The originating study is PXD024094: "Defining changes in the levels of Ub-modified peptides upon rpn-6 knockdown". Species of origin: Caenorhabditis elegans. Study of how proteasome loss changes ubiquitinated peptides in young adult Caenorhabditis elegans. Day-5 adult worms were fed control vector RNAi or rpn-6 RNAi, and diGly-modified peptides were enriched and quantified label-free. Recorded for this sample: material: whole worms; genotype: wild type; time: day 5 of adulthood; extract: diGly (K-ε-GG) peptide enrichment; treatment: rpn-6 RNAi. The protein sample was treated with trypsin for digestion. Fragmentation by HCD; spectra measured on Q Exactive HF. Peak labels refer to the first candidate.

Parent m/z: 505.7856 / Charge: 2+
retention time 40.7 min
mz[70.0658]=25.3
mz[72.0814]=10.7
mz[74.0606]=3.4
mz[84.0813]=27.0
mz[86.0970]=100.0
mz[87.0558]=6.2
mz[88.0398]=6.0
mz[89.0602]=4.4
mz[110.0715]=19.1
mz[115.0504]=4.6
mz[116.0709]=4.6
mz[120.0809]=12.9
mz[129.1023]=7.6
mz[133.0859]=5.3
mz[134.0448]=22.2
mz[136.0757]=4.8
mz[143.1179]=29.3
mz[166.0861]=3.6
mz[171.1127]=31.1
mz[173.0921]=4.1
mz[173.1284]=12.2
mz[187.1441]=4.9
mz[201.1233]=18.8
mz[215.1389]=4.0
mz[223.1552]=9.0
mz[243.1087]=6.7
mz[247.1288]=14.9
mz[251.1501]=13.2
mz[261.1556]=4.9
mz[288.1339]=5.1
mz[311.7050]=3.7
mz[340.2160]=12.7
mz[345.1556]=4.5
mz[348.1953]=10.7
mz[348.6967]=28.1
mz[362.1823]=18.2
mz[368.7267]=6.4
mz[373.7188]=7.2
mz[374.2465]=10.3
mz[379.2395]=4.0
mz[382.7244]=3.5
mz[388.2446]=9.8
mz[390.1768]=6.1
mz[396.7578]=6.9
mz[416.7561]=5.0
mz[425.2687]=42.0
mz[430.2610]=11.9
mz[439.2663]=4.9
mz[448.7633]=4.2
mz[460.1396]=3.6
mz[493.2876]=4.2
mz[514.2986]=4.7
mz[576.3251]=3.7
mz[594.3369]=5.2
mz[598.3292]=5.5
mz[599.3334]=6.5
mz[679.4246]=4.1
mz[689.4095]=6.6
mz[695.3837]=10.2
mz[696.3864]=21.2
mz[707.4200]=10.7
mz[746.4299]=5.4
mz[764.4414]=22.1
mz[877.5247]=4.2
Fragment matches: 74.06: immonium T, 86.10: immonium L/I, 88.04: immonium D, 110.07: immonium H, 134.04: y1, 223.16: a2, 247.13: y2, 251.15: b2, 373.72: b6-18^2, 382.72: b6^2, 430.26: b7-18^2, 439.27: b7^2, 493.29: b3, 514.30: internal-K(gg)TIG, 576.33: b4-18, 594.34: b4, 679.42: a5, 689.41: b5-18, 707.42: b5, 746.43: b6-18, 764.44: b6, 877.52: b7
Leading candidate: HLK(gg)TIGLD [99%]
Mods: a diglycine remnant of ubiquitin on K3; Chemical formula: C44H75N13O14; Theoretical neutral mass: 1009.5556 Da; Explained intensity: 38%; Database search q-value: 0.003; Source protein: Large ribosomal subunit protein uL18 (rpl-5, P49405); Protein positions: 109-116; Protein's organism: Caenorhabditis elegans; Observed mass: 1009.557 Da; Order not fixed by the main ion series: H1-L2